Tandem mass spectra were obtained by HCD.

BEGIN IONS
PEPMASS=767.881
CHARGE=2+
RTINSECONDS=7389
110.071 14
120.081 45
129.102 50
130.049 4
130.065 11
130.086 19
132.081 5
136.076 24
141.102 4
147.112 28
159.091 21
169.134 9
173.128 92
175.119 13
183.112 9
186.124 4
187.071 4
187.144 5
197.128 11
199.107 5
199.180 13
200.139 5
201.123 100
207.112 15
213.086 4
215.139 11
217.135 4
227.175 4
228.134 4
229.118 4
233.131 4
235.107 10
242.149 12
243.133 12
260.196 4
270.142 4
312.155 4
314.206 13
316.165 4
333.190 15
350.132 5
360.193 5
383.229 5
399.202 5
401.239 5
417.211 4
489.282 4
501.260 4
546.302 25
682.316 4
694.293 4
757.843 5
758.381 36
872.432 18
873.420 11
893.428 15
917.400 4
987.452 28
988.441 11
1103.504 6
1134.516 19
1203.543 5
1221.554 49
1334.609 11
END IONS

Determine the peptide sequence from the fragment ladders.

The precursor sits at m/z 767.881 with charge 2+, so the neutral mass is 1533.747 Da.

In the y series, reading runs from the C-terminus and begins at water plus a proton (19.018):
y1 147.112: +128.094 = K
y2 333.190: +186.078 = W
y 489.282: +156.092 = maybe R, or G + V; order not shown
y 546.302: +57.020 = G
y 758.381: +212.079 = maybe D + P; order not shown
y 872.432: +114.051 = N
y 987.452: +115.020 = D
y 1134.516: +147.064 = F
y 1221.554: +87.038 = S
From the last y ion up to MH+: 313.20 = residues left unassigned

From the N-terminus, the b series, with one proton (1.007) as its origin:
b2 201.123: +200.116 = maybe L/I + S, or T + V; order not shown
b3 314.206: +113.083 = L/I
b4 401.239: +87.033 = S
b 1103.504: +702.265 = residues left unassigned
Whole peptide (MH+, less water) minus the last b ion: 413.24 = residues left unassigned

Between the cleavages of b 1103.504 and y 489.282, by the precursor mass: 57.02 = G
Between the cleavages of b 1103.504 and y 333.190, by the precursor mass: 99.07 = V

Reading, N- to C-terminus: <200.116>LSFDN<212.079>GGVWK (unresolved stretches are given as masses). I and L are not distinguished.

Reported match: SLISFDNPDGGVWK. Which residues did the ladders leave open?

200.116 Da is SL, whose residues add up to 200.116.
212.079 Da is PD, whose residues add up to 212.080.
The whole peptide comes to 1533.746 Da, against 1533.747 measured.

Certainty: 99%
Fragment assignments: 120.081 is F immonium | 129.102 is y1-H2O | 130.086 is y1-NH3 | 147.112 is y1 | 159.091 is W immonium | 173.128 is a2 | 183.112 is b2-H2O | 199.180 is internal-LI-CO | 201.123 is b2 | 207.112 is internal-SF-CO | 213.086 is internal-PD | 227.175 is internal-LI | 235.107 is internal-SF | 314.206 is b3 | 316.165 is y2-NH3 | 333.190 is y2 | 350.132 is internal-SFD | 383.229 is b4-H2O | 401.239 is b4 | 489.282 is y4 | 546.302 is y5 | 758.381 is y7 | 872.432 is y8 | 987.452 is y9 | 1103.504 is b11 | 1134.516 is y10 | 1203.543 is y11-H2O | 1221.554 is y11